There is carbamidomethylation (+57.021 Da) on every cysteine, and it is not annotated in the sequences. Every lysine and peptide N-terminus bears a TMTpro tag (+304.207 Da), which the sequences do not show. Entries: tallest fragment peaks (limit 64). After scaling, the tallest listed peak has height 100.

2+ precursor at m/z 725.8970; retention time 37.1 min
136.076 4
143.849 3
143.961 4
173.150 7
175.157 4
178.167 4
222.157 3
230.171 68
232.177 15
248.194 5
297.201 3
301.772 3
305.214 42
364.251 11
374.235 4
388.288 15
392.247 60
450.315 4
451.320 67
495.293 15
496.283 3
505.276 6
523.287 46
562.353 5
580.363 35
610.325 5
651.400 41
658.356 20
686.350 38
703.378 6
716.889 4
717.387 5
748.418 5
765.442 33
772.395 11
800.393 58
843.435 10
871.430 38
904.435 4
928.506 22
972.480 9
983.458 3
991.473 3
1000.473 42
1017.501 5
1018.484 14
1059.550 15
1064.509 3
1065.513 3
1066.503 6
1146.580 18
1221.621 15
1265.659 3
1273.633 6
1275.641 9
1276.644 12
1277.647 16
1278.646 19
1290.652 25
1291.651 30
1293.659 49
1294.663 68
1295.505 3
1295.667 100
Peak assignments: 451.320 = y1 +K; 580.363 = y2 +E; 651.400 = y3 +A; 765.442 = y4 +N; 928.506 = y5 +Y; 1059.550 = y6 +M; 392.247 = b1 +S; 523.287 = b2 +M; 686.350 = b3 +Y; 800.393 = b4 +N; 871.430 = b5 +A; 1000.473 = b6 +E; 562.353 = y2-H2O; 748.418 = y4-NH3; 505.276 = b2-H2O; 364.251 = a1; 495.293 = a2; 658.356 = a3; 772.395 = a4; 843.435 = a5; 972.480 = a6; 716.889 = precursor-H2O(2+); 717.387 = precursor-NH3(2+); 136.076 = imm Y; 305.214 = tag ion
ID: SMYNAEK
Est. probability: 0.99
Chemical formula: C51[13C]14H105N11[15N]4O19S
Theoretical neutral mass: 1449.7783 Da
Cleavages seen: 6 of 6

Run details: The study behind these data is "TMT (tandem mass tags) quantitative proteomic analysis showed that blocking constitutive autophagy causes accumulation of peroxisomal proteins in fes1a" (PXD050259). Sample species: Arabidopsis thaliana. The peptides result from digestion with trypsin. Fragmentation: HCD; instrument: Q Exactive HF.